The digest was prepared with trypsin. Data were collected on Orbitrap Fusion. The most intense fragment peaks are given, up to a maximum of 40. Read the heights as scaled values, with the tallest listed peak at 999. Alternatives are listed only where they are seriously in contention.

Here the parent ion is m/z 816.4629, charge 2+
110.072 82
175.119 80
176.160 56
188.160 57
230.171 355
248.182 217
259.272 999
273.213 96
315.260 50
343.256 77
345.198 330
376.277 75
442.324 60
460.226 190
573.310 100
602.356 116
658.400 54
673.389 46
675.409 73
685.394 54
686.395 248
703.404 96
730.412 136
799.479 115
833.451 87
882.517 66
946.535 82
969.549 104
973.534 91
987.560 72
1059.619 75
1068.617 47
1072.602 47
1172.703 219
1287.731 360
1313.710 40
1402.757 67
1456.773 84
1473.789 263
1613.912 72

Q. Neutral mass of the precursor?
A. Neutral mass = 2 × (m/z − 1.00728) = 1630.911 Da.

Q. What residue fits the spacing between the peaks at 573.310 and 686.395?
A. The residue matching the gap of 113.085 is leucine or isoleucine (L/I), residue mass 113.084.

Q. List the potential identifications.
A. [TMT6plex]-N[Deamidated]DLLITSVLSGNR [99%]

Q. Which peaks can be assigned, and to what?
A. 175.119 is y1, 230.171 is intact tag, 345.198 is b1, 460.226 is b2, 573.310 is b3, 658.400 is a4, 686.395 is b4, 799.479 is b5, 833.451 is y8, 882.517 is b6-H2O, 946.535 is y9, 969.549 is b7-H2O, 987.560 is b7, 1059.619 is y10, 1068.617 is b8-H2O, 1172.703 is y11, 1287.731 is y12

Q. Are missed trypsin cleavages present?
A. Missed cleavages: none.

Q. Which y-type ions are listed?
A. y1, y8, y9, y10, y11 and y12.

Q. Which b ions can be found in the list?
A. b1, b2, b3, b4, b5 and b7.